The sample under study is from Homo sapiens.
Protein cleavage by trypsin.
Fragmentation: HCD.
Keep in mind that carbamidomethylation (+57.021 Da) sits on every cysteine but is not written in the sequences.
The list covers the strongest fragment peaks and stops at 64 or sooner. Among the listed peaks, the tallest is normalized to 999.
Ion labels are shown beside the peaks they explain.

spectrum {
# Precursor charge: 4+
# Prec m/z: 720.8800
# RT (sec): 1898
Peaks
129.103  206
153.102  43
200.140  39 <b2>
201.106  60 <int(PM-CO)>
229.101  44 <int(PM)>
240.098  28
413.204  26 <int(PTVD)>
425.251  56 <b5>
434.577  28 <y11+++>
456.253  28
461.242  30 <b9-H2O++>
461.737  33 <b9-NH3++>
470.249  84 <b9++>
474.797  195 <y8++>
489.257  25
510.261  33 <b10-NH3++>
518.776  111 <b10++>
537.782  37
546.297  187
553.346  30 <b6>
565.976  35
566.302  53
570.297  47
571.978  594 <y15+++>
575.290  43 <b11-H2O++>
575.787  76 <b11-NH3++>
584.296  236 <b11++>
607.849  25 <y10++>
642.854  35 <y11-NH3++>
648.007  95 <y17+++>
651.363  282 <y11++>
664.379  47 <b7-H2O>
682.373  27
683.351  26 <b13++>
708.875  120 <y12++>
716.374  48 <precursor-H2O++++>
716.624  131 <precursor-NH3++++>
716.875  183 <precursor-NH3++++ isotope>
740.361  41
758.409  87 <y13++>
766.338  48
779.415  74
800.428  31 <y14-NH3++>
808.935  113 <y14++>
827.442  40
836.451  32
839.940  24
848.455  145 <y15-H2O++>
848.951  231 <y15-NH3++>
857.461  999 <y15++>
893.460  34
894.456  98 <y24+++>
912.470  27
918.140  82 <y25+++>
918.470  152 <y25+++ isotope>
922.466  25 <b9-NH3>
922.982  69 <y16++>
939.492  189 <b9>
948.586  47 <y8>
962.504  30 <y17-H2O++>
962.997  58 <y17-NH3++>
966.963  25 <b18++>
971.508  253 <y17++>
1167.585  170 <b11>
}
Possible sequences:
1. KAGPAKEQEPMPTVDSHEPRLGPRPR (confidence 99%)
Calculated monoisotopic mass: 2879.4824 Da
Explained intensity: 84%
Backbone bonds with an ion: 13 of 25
Protein match: Jupiter microtubule associated homolog 2 (JPT2, Q9H910)
Position in protein: 147-172
Organism: Homo sapiens